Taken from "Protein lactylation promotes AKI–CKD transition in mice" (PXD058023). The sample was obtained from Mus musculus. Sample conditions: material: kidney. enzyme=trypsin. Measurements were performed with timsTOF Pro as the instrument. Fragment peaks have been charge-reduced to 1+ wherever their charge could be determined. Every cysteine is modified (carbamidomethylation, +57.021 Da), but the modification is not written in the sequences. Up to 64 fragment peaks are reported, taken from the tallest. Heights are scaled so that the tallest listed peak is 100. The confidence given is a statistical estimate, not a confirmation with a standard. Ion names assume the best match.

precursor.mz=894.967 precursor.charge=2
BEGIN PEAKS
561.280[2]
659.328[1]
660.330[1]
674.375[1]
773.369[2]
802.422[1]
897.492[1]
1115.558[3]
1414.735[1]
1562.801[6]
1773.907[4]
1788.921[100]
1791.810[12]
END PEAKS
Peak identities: 659.328 (y5+); 773.369 (y6+); 1115.558 (y8+); 1414.735 (y10+); 561.280 (b4+); 674.375 (b5+); 802.422 (b6+); 1788.921 (prec+)
Candidate sequences: {"NLFWIQK(hib)NPYSHR": "tentative"}
Observed mass: 1787.919 Da